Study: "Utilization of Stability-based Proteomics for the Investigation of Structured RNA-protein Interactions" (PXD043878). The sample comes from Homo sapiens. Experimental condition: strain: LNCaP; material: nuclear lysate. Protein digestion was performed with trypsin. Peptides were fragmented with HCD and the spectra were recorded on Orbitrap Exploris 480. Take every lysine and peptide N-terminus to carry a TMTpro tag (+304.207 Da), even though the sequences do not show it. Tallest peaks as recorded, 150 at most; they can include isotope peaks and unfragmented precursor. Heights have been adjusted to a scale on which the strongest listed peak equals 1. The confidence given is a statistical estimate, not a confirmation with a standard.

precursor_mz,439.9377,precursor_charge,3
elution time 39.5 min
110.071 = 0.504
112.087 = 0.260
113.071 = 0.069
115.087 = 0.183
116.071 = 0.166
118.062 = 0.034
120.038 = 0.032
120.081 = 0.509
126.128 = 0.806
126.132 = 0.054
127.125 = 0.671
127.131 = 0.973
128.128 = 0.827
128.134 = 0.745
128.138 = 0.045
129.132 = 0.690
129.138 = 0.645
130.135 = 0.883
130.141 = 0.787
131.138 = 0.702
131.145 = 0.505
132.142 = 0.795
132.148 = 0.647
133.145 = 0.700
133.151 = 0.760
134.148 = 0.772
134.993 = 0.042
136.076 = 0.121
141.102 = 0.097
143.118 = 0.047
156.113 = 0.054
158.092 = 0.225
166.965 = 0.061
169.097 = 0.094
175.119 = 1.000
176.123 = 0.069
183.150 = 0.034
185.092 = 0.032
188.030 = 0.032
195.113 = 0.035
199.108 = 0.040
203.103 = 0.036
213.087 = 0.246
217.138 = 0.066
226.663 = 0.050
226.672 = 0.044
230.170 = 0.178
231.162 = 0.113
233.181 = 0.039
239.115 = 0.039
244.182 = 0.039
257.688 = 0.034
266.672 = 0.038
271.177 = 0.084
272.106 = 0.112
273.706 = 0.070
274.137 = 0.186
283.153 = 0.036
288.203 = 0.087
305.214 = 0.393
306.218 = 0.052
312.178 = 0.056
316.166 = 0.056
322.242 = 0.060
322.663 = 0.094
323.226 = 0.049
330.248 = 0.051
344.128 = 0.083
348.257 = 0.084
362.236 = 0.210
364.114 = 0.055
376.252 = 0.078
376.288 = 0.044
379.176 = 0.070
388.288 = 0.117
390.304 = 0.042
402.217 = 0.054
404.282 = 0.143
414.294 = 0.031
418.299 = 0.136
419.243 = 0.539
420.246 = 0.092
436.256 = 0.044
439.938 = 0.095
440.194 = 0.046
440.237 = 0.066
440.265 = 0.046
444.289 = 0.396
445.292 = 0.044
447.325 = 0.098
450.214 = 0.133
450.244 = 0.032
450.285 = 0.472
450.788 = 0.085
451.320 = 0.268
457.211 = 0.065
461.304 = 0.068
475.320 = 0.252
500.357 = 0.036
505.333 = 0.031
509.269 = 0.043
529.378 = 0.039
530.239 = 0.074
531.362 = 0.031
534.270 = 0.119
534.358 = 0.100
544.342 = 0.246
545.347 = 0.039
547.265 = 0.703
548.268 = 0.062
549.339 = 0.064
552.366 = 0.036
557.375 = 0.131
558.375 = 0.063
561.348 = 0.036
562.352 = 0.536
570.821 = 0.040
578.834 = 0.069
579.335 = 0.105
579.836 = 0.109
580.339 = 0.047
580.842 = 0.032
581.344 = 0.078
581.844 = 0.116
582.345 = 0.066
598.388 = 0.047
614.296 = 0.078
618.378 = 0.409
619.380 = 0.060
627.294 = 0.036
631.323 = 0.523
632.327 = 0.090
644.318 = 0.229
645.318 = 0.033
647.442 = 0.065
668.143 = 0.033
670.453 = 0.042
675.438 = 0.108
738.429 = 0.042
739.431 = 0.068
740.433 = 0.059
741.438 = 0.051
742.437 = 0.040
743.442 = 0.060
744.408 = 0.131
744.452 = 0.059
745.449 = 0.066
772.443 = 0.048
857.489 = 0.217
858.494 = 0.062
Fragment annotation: 112.09 [imm(R-NH3)], 126.13 [reporter], 126.13 [reporter], 127.13 [reporter], 127.13 [reporter], 128.13 [reporter], 128.13 [reporter], 128.14 [reporter], 129.13 [reporter], 129.14 [reporter], 130.14 [reporter], 130.14 [reporter], 131.14 [reporter], 131.15 [reporter], 132.14 [reporter], 132.15 [reporter], 133.15 [reporter], 133.15 [reporter], 134.15 [reporter], 158.09 [y1-NH3+], 175.12 [y1+], 176.12 [y1+ isotope], 231.16 [b1++], 271.18 [y2-NH3+], 288.20 [y2+], 305.21 [intact tag], 306.22 [intact tag isotope], 316.17 [y5++], 344.13 [internal PDM], 402.22 [y3-NH3+], 419.24 [y3+], 420.25 [y3+ isotope], 439.94 [parent+++], 450.29 [b5++], 450.79 [b5++ isotope], 457.21 [internal LPDM], 534.27 [y4+], 557.38 [b2-NH3+], 558.38 [b2-NH3+ isotope], 614.30 [y5-NH3+], 631.32 [y5+], 632.33 [y5+ isotope], 670.45 [b3-NH3+], 744.41 [y6+], 857.49 [y7+], 858.49 [y7+ isotope]
Candidates, best first:
  RLLPDMLR | 99%
Precursor error: -0.8 ppm
Cleavages seen: 7 of 7
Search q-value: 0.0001